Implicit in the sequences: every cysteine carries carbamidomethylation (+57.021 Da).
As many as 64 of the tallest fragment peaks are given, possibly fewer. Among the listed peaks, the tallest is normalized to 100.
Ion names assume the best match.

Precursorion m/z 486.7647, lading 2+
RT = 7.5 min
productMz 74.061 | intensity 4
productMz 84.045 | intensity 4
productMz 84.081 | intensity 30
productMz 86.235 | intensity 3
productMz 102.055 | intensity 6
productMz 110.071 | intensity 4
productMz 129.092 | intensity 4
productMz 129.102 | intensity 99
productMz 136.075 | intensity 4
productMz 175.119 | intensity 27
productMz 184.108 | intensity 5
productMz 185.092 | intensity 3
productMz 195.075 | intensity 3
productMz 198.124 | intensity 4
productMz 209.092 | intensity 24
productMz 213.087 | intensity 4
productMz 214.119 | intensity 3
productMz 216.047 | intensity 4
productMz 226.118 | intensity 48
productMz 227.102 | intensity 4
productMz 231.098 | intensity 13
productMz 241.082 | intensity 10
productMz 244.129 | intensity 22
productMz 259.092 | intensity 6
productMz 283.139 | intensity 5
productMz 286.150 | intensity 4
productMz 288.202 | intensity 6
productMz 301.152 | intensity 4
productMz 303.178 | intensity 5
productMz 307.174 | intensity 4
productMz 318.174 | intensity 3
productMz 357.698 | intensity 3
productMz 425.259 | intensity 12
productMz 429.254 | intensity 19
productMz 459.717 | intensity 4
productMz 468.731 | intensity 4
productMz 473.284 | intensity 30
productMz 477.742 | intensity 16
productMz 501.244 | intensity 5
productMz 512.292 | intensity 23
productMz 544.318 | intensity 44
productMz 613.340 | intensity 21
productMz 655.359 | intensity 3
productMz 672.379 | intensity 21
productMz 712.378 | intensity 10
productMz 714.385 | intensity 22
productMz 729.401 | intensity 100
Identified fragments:
175.119 → y1
303.178 → y2
473.284 → y4
544.318 → y5
672.379 → y6
729.401 → y7
429.254 → y8++
244.129 → b2
301.152 → b3
286.150 → y2-NH3
655.359 → y6-NH3
712.378 → y7-NH3
226.118 → b2-H2O
227.102 → b2-NH3
283.139 → b3-H2O
84.045 → imm(Q-NH3)
84.081 → imm(K-NH3)
Rank 1: DKGQAGLQR
Conf.: 0.99
Mods: none; Monoisotopic mass: 971.5148 Da; Precursor error: +0.0 ppm; Matched intensity: 54%; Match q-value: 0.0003; Precursor neutral mass: 971.515 Da; Order not fixed by the main ion series: G6-L7

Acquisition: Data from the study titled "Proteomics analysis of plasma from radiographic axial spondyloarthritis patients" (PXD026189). Derived from Homo sapiens. Recorded for this sample: material: depleted plasma; time: baseline; treatment: none (pre-treatment); clinical group: axial spondyloarthritis, responder. The proteins had been digested by trypsin. The instrument used was Q Exactive HF.